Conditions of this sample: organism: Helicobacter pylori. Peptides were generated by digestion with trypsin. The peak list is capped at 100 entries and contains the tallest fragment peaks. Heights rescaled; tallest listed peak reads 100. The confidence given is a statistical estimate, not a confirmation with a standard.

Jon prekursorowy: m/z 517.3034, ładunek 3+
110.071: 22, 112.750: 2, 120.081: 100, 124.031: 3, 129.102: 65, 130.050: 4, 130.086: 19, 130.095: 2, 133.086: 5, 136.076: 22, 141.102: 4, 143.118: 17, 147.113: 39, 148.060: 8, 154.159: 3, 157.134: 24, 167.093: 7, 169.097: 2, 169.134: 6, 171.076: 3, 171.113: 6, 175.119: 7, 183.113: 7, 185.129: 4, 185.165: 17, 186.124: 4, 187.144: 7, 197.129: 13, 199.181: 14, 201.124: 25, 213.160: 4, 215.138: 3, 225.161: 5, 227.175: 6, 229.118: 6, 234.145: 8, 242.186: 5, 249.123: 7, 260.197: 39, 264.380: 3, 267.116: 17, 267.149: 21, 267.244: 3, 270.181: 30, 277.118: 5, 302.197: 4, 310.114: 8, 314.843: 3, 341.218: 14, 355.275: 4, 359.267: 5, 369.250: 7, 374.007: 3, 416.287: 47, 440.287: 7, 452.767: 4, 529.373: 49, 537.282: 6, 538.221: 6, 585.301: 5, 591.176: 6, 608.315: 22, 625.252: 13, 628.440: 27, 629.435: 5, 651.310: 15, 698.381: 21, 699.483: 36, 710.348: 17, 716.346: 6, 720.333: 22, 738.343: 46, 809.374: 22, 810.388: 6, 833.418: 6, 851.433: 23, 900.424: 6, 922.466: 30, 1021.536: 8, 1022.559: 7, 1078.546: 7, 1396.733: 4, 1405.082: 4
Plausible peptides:
- [+57.0215]-ILDHDSIAVIGVIK [35%]
- ILDH[+57.0215]DSIAVIGVIK [20%]
- ILDHD[+57.0215]SIAVIGVIK [5%]
- ILD[+57.0215]HDSIAVIGVIK [5%]
Observed mass: 1548.888 Da
Peaks accounted for (best match): 110.071 -> H immonium | 129.102 -> y1-H2O | 130.086 -> y1-NH3 | 143.118 -> a1 | 147.113 -> y1 | 171.113 -> b1 | 242.186 -> y2-H2O | 260.197 -> y2 | 270.181 -> int. VIG | 341.218 -> int. AVIG | 359.267 -> y3 | 369.250 -> int. VIGV | 416.287 -> y4 | 529.373 -> y5 | 628.440 -> y6 | 651.310 -> b5 | 699.483 -> y7 | 710.348 -> a6 | 720.333 -> b6-H2O | 738.343 -> b6 | 833.418 -> b7-H2O | 851.433 -> b7 | 922.466 -> b8 | 1021.536 -> b9